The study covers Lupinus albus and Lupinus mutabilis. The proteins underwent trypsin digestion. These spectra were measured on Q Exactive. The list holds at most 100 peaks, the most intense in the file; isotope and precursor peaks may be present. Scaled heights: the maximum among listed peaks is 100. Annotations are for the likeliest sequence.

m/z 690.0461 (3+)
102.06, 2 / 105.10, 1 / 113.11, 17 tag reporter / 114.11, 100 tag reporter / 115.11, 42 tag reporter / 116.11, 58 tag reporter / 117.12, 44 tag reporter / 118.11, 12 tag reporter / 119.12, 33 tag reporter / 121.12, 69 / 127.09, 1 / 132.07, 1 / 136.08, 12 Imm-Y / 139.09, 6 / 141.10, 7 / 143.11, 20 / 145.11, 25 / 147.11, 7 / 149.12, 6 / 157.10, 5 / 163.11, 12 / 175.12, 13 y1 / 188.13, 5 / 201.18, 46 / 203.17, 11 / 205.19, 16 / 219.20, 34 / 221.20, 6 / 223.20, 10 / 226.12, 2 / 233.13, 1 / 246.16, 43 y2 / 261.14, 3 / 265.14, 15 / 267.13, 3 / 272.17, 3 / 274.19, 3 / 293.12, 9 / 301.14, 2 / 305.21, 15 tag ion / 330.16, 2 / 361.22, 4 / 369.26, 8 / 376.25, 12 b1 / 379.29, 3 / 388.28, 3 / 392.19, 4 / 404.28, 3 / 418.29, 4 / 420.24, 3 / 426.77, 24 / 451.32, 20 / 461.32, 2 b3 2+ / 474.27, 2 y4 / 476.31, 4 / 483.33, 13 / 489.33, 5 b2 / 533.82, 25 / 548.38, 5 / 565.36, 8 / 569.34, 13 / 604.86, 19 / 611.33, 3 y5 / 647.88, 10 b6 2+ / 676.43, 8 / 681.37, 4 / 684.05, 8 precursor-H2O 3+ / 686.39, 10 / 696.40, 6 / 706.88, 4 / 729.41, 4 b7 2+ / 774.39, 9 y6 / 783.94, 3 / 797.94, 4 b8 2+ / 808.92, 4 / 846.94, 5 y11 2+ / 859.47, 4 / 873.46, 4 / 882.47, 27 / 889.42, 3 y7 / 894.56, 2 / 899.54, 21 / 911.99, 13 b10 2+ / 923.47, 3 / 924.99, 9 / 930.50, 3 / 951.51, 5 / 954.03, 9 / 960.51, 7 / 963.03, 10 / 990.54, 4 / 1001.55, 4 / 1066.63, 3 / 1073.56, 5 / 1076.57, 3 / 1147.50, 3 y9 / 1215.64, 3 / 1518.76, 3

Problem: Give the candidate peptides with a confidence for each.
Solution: [iTRAQ8plex]-ALK[iTRAQ8plex]EEDYHLDAR
Confidence: 0.99
Close rivals: n/a

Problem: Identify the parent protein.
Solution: Putative cytosol alanyl aminopeptidase (Lalb_Chr16g0390091, A0A6A4PCN4, Lupinus albus), residues 165 to 176 (other genes whose proteins hold it: 4).